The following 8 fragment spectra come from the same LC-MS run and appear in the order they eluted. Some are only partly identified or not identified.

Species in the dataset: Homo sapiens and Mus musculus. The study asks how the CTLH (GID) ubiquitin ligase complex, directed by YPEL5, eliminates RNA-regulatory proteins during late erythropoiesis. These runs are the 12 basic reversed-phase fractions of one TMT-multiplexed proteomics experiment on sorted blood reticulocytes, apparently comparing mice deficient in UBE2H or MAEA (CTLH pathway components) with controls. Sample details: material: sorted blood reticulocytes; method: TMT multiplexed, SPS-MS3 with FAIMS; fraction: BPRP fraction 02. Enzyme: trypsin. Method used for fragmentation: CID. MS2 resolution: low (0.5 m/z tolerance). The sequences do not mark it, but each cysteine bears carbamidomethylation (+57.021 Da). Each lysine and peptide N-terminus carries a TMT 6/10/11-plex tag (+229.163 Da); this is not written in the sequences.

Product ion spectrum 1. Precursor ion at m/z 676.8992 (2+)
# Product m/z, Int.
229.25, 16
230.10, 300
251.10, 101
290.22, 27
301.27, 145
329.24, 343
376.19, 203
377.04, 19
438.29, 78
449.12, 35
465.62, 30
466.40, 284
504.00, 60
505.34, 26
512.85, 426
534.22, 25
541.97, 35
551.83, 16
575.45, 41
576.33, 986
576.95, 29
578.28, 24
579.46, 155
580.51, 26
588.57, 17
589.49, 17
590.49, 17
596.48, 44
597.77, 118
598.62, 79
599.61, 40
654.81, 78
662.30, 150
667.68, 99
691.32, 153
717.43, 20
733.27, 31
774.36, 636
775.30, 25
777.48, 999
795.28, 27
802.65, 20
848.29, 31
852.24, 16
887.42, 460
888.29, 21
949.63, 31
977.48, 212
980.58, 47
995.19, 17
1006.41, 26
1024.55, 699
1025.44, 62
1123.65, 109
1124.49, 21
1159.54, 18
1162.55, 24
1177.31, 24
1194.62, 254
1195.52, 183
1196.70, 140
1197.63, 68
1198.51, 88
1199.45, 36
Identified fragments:
mz,ion
376.19,y1
505.34,y2
576.33,y3
691.32,y4
774.36,y5
887.42,y6
1024.55,y7
512.85,y7++
329.24,b1
466.40,b2
579.46,b3
662.30,b4
777.48,b5
977.48,b7
301.27,a1
438.29,a2
667.68,precursor-H2O++
377.04,y1 iso1
580.51,b3 iso1
775.30,y5 iso1
888.29,y6 iso1
1025.44,y7 iso1
Assignment: VHLT(-h2o)DAEK (confidence 0.90)
Modifications: dehydration on T4 | Theoretical neutral mass: 1351.7865 Da | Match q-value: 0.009 | Measured neutral mass: 1351.784 Da | Residues whose order the peaks leave open: none

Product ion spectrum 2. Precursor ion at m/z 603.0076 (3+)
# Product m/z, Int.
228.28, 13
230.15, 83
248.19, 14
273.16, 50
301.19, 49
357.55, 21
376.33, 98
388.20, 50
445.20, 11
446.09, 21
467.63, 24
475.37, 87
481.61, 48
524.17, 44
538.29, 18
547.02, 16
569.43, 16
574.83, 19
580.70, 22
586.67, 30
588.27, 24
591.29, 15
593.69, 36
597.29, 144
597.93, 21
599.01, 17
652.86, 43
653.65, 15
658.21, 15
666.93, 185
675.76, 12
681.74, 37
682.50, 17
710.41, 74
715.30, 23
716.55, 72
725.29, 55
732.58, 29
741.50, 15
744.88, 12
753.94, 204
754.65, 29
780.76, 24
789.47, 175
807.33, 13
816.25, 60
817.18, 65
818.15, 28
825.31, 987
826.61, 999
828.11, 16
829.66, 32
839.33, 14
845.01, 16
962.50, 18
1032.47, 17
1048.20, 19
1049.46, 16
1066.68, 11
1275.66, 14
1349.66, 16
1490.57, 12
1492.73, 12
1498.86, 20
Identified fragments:
mz,ion
376.33,y1
475.37,y2
681.74,y11++
710.41,y12++
753.94,y13++
301.19,b1
388.20,b2
666.93,b12++
716.55,b13++
273.16,a1
597.29,precursor-H2O+++
Assignment: ASGPGAAAQIQEVK plus a sodium ion in place of a proton (+21.982 Da), site not determined (confidence 0.90)
Taxon: Mus musculus | Measured neutral mass: 1806.001 Da

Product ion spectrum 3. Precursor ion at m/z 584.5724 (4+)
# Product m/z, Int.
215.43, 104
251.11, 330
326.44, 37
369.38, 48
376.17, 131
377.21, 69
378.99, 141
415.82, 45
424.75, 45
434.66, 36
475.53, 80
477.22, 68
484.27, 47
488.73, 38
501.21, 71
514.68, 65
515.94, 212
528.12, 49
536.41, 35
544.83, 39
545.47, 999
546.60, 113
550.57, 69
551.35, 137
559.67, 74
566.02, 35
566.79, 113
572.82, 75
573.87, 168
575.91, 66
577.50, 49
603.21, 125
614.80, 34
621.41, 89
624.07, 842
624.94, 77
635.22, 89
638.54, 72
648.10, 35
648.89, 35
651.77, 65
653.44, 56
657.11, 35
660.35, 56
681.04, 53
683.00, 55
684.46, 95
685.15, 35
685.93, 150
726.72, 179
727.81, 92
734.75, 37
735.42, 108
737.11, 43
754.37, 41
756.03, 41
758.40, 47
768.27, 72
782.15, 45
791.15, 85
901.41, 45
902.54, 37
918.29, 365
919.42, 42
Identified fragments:
mz,ion
376.17,y1
378.99,y5++
603.21,y9++
684.46,y10++
918.29,y15++
501.21,b2
251.11,b2++
754.37,b5
566.79,b8++
635.22,b9++
484.27,b2-NH3
Assignment: RDPGVITYDLPTPPGEK + a sodium ion in place of a proton (+21.982 Da) (site open) (confidence 0.90)
Measured neutral mass: 2334.260 Da

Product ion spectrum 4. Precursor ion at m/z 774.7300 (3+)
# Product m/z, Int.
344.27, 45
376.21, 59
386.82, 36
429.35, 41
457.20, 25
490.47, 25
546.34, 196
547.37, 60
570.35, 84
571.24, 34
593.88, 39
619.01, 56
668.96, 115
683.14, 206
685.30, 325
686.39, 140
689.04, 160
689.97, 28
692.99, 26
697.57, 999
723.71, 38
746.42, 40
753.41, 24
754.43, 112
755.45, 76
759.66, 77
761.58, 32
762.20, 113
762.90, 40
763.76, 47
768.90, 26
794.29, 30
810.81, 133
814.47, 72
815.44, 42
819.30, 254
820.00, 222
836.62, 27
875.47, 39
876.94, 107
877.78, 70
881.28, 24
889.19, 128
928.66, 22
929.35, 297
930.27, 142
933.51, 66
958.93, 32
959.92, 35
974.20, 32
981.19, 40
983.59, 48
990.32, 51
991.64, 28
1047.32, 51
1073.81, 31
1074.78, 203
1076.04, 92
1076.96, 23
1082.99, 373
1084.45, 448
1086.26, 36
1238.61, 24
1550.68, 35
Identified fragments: no assignments
Assignment: unidentified
Measured neutral mass: 2321.168 Da

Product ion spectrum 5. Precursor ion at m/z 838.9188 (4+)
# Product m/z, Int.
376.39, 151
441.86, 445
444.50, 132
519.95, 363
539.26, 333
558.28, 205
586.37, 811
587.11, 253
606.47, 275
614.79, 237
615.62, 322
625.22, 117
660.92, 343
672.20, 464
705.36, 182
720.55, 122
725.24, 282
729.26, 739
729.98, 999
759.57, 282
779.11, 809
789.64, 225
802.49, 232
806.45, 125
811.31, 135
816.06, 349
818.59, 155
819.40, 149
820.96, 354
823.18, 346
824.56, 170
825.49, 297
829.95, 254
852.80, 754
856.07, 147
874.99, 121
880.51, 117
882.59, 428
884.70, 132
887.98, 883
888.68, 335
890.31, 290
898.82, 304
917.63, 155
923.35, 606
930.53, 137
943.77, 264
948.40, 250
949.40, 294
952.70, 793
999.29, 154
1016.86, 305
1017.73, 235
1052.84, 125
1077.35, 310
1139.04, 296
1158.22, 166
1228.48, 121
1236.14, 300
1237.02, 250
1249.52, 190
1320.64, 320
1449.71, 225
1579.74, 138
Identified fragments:
mz,ion
376.39,y1
586.37,y3
882.59,y6
441.86,y6++
519.95,y7++
614.79,y8++
779.11,y11++
852.80,y12++
887.98,y13++
952.70,y14++
1016.86,y15++
1052.84,y16++
1139.04,y18++
759.57,y18+++
558.28,b3
705.36,b4
1077.35,b7
1249.52,b9
1320.64,b10
1449.71,b11
825.49,b13++
898.82,b14++
1158.22,b18++
1236.14,b19++
930.53,b6-H2O
802.49,b5-NH3 or y19+++
948.40,b6 or b15++
Assignment: TLNFNEEGDAEEAM(ox)VDNW(kyn)RPAQPLK (confidence 0.85)
Modifications: oxidation on M14 and oxidation to kynurenine on W18 | Theoretical neutral mass: 3351.6447 Da | Taxon: Mus musculus | Measured neutral mass: 3351.646 Da | Residues whose order the peaks leave open: T1-N3, N5-E7, G8-D9, V15-N17, P20-Q22, P23-L24

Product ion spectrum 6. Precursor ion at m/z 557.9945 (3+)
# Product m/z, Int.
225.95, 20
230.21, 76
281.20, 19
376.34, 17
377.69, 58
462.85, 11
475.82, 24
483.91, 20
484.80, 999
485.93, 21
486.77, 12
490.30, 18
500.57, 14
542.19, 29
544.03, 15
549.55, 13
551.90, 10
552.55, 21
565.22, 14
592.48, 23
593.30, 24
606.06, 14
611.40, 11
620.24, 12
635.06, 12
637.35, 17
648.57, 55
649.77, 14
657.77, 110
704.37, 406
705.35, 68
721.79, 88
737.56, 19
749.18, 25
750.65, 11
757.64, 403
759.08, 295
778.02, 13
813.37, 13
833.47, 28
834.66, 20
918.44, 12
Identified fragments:
mz,ion
377.69,y4++
484.80,y6++
542.19,y7++
648.57,y9++
704.37,b4
475.82,y6-H2O++
705.35,b4 iso1
Assignment: FIVDLTVQEK + a sodium ion in place of a proton (+21.982 Da) (site open) (confidence 0.85)
Measured neutral mass: 1670.962 Da

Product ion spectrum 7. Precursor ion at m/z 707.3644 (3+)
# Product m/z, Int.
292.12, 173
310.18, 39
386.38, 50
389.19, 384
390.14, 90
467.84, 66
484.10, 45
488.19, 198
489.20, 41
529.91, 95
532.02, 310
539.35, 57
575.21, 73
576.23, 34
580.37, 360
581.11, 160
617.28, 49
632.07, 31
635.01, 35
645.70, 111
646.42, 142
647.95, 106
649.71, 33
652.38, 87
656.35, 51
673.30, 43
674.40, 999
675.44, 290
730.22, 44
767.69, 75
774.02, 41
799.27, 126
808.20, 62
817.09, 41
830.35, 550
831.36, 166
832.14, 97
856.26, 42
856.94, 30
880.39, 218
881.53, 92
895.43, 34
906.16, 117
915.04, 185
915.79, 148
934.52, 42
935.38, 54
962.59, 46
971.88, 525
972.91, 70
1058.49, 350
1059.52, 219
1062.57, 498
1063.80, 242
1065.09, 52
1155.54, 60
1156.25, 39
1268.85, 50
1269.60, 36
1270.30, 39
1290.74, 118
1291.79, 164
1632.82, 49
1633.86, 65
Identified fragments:
mz,ion
292.12,y2
488.19,y4
575.21,y5
830.35,y8
1058.49,y10
674.40,b4
934.52,b6
1062.57,b7
532.02,b7++
580.37,b8++
1290.74,b9
645.70,b9++
1632.82,b13
817.09,b13++
915.04,b15++
971.88,b16++
656.35,b4-H2O
906.16,b15-H2O++
962.59,b16-H2O++
489.20,y4 iso1
576.23,y5 iso1
675.44,b4 iso1
831.36,y8 iso1
1059.52,y10 iso1
Assignment: VMTIPYQPMPASSPVIC (confidence 0.90)
Modifications: only the fixed ones | Theoretical neutral mass: 2119.0719 Da | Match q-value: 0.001 | Taxon: Homo sapiens | Measured neutral mass: 2119.071 Da | Peptide ends: one end was not made by the enzyme | Residues whose order the peaks leave open: V1-I4, P5-Y6, P10-S12, P14-V15

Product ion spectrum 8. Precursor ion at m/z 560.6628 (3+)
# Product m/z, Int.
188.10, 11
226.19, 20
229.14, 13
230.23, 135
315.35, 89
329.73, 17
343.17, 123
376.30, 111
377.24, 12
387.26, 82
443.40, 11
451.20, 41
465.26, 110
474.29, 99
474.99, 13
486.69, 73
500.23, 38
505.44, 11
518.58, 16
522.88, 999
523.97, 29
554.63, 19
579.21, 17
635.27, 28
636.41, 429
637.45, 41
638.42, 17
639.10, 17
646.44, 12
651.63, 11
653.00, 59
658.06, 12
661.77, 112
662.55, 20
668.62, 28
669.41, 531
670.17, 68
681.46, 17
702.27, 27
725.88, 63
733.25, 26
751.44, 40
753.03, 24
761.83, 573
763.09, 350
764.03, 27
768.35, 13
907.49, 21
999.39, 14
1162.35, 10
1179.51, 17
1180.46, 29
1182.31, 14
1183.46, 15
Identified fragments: no assignments
Assignment: unassigned
Measured neutral mass: 1678.967 Da